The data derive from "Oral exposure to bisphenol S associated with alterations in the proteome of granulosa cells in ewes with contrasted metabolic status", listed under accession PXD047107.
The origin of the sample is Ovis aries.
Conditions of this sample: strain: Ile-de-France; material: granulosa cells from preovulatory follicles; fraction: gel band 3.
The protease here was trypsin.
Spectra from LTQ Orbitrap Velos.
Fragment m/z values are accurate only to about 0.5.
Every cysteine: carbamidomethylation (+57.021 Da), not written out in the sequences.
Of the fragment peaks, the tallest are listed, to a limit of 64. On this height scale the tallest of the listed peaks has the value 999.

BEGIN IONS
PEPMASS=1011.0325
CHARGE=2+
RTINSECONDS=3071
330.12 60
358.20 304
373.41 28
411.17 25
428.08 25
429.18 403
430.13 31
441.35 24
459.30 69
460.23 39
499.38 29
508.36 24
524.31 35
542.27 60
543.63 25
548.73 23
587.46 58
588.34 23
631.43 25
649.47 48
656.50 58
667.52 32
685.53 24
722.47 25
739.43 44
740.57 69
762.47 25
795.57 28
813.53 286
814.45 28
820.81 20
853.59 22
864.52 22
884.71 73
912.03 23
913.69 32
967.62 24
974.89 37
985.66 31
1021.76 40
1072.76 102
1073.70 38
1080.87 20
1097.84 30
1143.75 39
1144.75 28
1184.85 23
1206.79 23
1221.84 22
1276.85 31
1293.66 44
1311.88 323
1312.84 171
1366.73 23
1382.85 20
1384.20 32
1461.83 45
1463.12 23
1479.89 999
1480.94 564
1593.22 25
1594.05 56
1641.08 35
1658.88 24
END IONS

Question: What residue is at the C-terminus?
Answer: That is lysine (K).

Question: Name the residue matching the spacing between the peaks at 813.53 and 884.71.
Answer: Between the peaks lies a gap of 71.18, matching alanine (A), for which the residue mass is 71.04.

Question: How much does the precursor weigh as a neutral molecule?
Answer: From (m/z − 1.00728) × 2 we get 2020.050 Da.

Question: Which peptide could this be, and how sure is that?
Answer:
1. [Acetyl]-SEVALPAPAASTAPEKPSAGK | very high

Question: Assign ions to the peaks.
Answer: y5 (459.30), y6 (587.46), y8 (813.53), y9 (884.71), y10 (985.66), y11 (1072.76), y12 (1143.75), y14 (1311.88), y14^2 (656.50), y15 (1382.85), y16 (1479.89), y16^2 (740.57), b3 (358.20), b4 (429.18), b5 (542.27), y5-18 (441.35), y8-18 (795.57), y10-18 (967.62), y16-18 (1461.83), b4-18 (411.17), b5-18 (524.31), a3 (330.12), b4 M+1 (430.13), y6 M+1 (588.34), y8 M+1 (814.45), y11 M+1 (1073.70), y12 M+1 (1144.75), y14 M+1 (1312.84), y16 M+1 (1480.94)

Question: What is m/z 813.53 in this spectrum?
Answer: At m/z 813.53 the ion is y8, which denotes the last 8 residues (PEKPSAGK), charge 1+.

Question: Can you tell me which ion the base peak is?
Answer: mz=1479.89; ion=y16; description=the last 16 residues (PAPAASTAPEKPSAGK), charge 1+

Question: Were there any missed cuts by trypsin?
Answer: The peptide contains none.

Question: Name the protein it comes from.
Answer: H1.1 linker histone, cluster member (H1-1, A0AC11D1V3), residues 2 to 22.